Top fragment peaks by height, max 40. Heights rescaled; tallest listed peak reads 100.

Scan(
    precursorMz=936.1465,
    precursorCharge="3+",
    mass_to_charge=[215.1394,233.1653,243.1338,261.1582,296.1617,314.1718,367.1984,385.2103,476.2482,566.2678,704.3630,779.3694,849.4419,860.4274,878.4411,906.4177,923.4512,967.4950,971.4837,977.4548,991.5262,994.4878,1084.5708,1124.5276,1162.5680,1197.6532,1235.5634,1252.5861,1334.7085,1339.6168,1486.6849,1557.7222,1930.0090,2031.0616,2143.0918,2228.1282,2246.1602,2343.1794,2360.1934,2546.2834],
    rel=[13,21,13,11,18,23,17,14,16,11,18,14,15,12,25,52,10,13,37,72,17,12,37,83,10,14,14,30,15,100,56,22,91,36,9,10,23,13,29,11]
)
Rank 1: LFWNSQTPIEQQHIIGGFSFELSK
Reliability: probable, 90%
Also possible: none found
Modified residues: none; Molecular formula: C131H192N32O37; Precursor mass error: +1.8 ppm; Share of listed intensity explained: 33%; Bond coverage: 9 of 23; Observed mass: 2805.418 Da
Explained peaks:
ion	m/z
y17+	1930.0090
y9+	971.4837
y10+	1084.5708
y18+	2031.0616
y21+	2360.1934
y20+	2246.1602
a2+	233.1653
y12+	1334.7085
y11+	1197.6532
y21-NH3+	2343.1794
b2+	261.1582
y22+	2546.2834
y20-H2O+	2228.1282

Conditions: The sample was prepared from Enterobacter cloacae. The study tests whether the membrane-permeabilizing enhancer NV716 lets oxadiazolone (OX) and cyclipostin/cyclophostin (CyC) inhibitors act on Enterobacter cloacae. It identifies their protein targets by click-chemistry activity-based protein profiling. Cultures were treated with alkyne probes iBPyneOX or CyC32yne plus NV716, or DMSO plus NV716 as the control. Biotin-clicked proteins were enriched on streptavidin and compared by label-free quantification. Conditions of this sample: strain: ATCC 23355; material: cell lysate; extract: streptavidin enrichment of click-labelled proteins. Proteins were proteolysed with trypsin. The mass spectrometer was Q Exactive Plus. Fragment m/z values are singly charged equivalents where a charge could be assigned, and as recorded otherwise.